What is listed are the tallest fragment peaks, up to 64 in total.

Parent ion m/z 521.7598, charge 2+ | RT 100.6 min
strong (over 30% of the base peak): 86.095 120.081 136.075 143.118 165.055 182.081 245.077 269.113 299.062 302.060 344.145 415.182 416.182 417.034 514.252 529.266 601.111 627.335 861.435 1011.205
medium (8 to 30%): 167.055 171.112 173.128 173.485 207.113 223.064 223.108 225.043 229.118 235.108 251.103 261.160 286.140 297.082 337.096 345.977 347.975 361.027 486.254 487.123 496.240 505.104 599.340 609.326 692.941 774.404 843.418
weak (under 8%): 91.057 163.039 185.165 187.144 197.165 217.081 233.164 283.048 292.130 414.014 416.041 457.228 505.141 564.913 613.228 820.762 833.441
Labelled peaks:
y1 +Y 182.081
y2 +S 269.113
y3 +F 416.182
y4 +I 529.266
b2 +GL 171.112
b3 +D 286.140
b4 +E 415.182
b5 +V 514.252
b6 +I 627.335
b7 +F 774.404
b8 +S 861.435
y2-H2O 251.103
b5-H2O 496.240
b6-H2O 609.326
b8-H2O 843.418
a2 143.118
a5 486.254
a6 599.340
a8 833.441
int(FS-CO) 207.113
int(DE-CO) 217.081
int(LD) 229.118
int(IF-CO) 233.164
int(FS) 235.108
int(DE) 245.077
int(IF) 261.160
int(DEV) 344.145
int(LDEV) 457.228
immonium L/I 86.095
immonium F 120.081
immonium Y 136.075
Peptide candidates:
* GLDEVIFSY (very strong)
Monoisotopic mass: 1041.5019 Da | Matched intensity: 63% | Bonds covered: 7 of 8 | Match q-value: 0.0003 | Protein: CUE domain-containing protein 2 (CUEDC2, Q9H467) | Order not fixed by the main ion series: G1-L2

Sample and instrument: The sample comes from Homo sapiens. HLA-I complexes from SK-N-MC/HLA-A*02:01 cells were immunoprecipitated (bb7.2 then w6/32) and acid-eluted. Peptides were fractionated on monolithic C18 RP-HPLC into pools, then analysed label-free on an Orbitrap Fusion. The sample: run type: fraction series; strain: SK-N-MC expressing HLA-A*02:01; material: cells; health: Ewing sarcoma; treatment: untreated; extract: HLA class I peptides (bb7.2 immunoprecipitation); fraction: 1. These are peptides measured without any protease digest. Acquisition was done on Orbitrap Fusion.